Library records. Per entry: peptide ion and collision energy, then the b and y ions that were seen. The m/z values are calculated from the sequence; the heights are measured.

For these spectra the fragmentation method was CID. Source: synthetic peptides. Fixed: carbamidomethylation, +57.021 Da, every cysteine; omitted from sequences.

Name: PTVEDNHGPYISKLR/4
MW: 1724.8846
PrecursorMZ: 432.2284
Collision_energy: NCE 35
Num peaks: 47
139.438 1 y3+++
144.605 4 y2++
175.119 30 y1
199.108 74 b2
208.653 12 y3++
252.169 94 y4++
260.497 8 y6+++
288.203 109 y2
292.848 3 y7+++
298.176 16 b3
308.711 29 y5++
311.855 5 y8+++
357.542 189 y9+++
390.242 90 y6++
395.556 999 y10+++
397.177 128 b7++
416.298 112 y3
425.688 19 b8++
427.219 5 b4
438.769 45 y7++
467.279 351 y8++
474.215 31 b9++
476.913 97 y12+++
480.237 11 b13+++
503.330 305 y4
509.935 790 y13+++
517.932 25 b14+++
535.809 100 y9++
542.246 327 b5
543.618 228 y14+++
555.746 133 b10++
592.830 28 y10++
612.288 43 b11++
616.414 44 y5
650.344 113 y11++
656.289 48 b6
714.865 455 y12++
719.852 10 b13++
764.399 19 y13++
776.394 2 b14++
779.477 15 y6
793.348 3 b7
850.369 3 b8
876.530 4 y7
933.552 7 y8
1110.485 5 b10
1223.569 1 b11

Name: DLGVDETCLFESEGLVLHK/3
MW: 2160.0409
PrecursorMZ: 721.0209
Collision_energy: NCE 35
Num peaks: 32
229.118 51 b2
248.666 4 y4++
284.172 9 y2
286.140 76 b3
385.208 89 b4
397.256 13 y3
398.240 4 y7++
441.756 6 y8++
496.324 15 y4
500.235 26 b5
506.277 5 y9++
609.408 11 y5
629.278 25 b6
636.353 15 y11++
666.430 18 y6
730.325 6 b7
766.893 106 y13++
795.472 11 y7
831.414 105 y14++
882.504 22 y8
888.927 933 y15++
890.356 353 b8
938.461 122 y16++
966.972 999 y17++
1003.440 7 b9
1011.547 13 y9
1023.514 3 y18++
1150.509 1 b10
1158.615 8 y10
1279.551 1 b11
1431.730 2 y12
1552.647 1 b14

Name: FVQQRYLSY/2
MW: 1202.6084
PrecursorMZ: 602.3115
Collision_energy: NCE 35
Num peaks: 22
182.081 90 y1
247.144 96 b2
269.113 537 y2
330.185 5 b5++
351.184 1 y5++
375.203 83 b3
382.197 48 y3
411.716 18 b6++
468.259 120 b7++
479.243 338 y7++
503.261 204 b4
511.775 567 b8++
528.777 20 y8++
545.261 70 y4
659.362 155 b5
701.362 121 y5
822.426 167 b6
829.420 199 y6
935.510 999 b7
957.479 294 y7
1022.542 152 b8
1056.547 7 y8

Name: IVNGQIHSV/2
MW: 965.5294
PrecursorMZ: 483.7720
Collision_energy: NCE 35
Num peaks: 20
205.118 15 y2
213.160 274 b2
228.134 1 y4++
292.164 1 y5++
320.674 1 y6++
327.203 71 b3
342.177 67 y3
377.696 65 y7++
384.224 23 b4
425.233 63 b8++
427.230 27 y8++
455.261 87 y4
512.283 26 b5
583.320 30 y5
625.367 33 b6
640.341 153 y6
754.384 999 y7
762.426 24 b7
849.458 7 b8
853.453 44 y8

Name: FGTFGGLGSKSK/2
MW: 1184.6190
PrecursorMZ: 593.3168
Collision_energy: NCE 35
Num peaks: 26
205.097 100 b2
234.145 111 y2
306.145 181 b3
310.192 13 y6++
362.240 43 y3
367.214 27 y8++
440.748 175 y9++
449.272 110 y4
453.213 35 b4
476.748 39 b10++
491.272 458 y10++
506.293 376 y5
510.235 102 b5
519.783 459 y11++
567.256 64 b6
619.377 125 y6
676.399 330 y7
680.340 51 b7
733.420 999 y8
737.362 26 b8
824.394 49 b9
880.489 379 y9
952.489 130 b10
981.536 66 y10
1038.558 106 y11
1039.521 186 b11

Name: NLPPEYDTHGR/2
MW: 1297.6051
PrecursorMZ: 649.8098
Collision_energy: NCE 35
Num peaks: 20
228.134 8 b2
232.140 2 y2
325.187 16 b3
369.199 3 y3
422.240 9 b4
439.194 94 y7++
470.247 6 y4
534.243 5 b9++
536.246 999 y9++
551.282 13 b5
585.274 5 y5
592.788 59 y10++
829.373 1 b7
877.380 3 y7
930.420 2 b8
974.433 37 y8
1067.479 2 b9
1071.485 98 y9
1124.501 10 b10
1184.569 24 y10

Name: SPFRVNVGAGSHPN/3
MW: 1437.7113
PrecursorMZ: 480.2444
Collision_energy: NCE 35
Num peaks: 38
184.090 1 y3++
185.092 57 b2
230.114 139 y2
244.634 14 b4++
256.117 7 y5++
291.635 153 y6++
294.169 19 b5++
320.146 129 y7++
332.160 14 b3
351.190 224 b6++
367.172 22 y3
369.680 85 y8++
400.724 600 b7++
426.702 26 y9++
429.235 213 b8++
454.204 97 y4
464.754 293 b9++
488.262 38 b4
493.264 50 b10++
511.226 765 y5
536.780 17 b11++
554.286 53 y11++
582.263 446 y6
587.330 76 b5
605.310 186 b12++
627.821 440 y12++
639.284 999 y7
653.836 48 b13++
676.347 55 y13++
701.373 230 b6
738.353 71 y8
800.441 156 b7
852.396 11 y9
857.463 54 b8
928.500 2 b9
951.464 2 y10
985.521 1 b10
1072.553 7 b11